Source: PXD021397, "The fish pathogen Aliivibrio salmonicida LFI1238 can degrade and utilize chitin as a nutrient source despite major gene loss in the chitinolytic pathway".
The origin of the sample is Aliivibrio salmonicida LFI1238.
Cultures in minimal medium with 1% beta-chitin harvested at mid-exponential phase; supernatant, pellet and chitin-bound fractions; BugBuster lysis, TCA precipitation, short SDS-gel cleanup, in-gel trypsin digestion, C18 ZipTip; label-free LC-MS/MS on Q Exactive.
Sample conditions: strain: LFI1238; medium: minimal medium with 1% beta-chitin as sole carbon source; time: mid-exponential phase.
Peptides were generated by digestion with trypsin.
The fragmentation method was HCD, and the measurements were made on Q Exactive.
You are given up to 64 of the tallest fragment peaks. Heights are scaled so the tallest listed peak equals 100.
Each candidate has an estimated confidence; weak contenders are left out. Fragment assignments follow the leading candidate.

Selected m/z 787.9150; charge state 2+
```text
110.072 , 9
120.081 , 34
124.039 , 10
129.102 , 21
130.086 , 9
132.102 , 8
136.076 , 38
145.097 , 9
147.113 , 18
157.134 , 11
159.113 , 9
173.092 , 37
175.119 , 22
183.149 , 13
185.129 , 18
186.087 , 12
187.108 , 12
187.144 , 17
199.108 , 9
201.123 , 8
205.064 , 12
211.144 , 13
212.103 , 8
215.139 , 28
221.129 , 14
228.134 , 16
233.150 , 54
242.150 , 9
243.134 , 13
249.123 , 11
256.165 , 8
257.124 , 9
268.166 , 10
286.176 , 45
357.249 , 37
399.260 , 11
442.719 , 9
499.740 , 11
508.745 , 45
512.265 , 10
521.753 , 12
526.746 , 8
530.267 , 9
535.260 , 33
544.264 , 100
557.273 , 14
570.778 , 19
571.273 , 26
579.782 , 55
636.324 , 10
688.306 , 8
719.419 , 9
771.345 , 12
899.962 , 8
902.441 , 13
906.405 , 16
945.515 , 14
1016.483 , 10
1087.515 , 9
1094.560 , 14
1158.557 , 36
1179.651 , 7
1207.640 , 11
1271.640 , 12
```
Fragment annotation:
mz,ion
132.10,y1+
233.15,y2+
688.31,b6+
902.44,b8+
1016.48,b9+
508.75,b9++
1087.52,b10+
544.26,b10++
1158.56,b11+
579.78,b11++
1271.64,b12+
636.32,b12++
215.14,y2-H2O+
286.18,y3-H2O+
399.26,y4-H2O+
771.35,b7-H2O+
442.72,b8-H2O++
499.74,b9-H2O++
535.26,b10-H2O++
1094.56,b11-CH4SO+
570.78,b11-H2O++
571.27,b11-NH3++
1207.64,b12-CH4SO+
145.10,int AT-CO
157.13,int AL-CO
173.09,int AT
185.13,int AL
186.09,int NA
228.13,int LN
256.17,int AAL
257.12,int NAA
Rank 1: EM(+15.99)RPSATLNAALATL
How sure: 98%
Mods: oxidation on M2 | Monoisotopic mass: 1573.8134 Da | Backbone bonds with an ion: 8 of 14 | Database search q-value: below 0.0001 | From protein: Isocitrate dehydrogenase [NADP] (icd, B6EIM0) | Protein positions: 728-742 | Protein's organism: Aliivibrio salmonicida